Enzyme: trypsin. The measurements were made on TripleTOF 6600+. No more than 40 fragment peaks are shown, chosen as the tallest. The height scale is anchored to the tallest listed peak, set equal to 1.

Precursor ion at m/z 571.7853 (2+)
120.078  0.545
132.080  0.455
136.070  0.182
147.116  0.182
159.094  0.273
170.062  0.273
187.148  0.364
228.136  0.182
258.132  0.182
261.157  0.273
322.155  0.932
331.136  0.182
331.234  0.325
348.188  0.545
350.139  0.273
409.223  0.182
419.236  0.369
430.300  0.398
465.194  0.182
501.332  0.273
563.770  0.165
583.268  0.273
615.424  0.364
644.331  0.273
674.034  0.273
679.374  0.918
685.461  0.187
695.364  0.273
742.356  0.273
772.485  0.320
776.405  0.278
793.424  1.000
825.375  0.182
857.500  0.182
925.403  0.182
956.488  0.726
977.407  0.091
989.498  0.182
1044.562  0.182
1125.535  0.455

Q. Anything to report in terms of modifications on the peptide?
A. No modifications to list.

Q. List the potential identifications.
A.
1. WYNFIASNK (98%)

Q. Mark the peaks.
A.
ion	m/z
imm. W	159.094
y2	261.157
a2	322.155
y3	348.188
y6	679.374
y7-NH3	776.405
y7	793.424
y8	956.488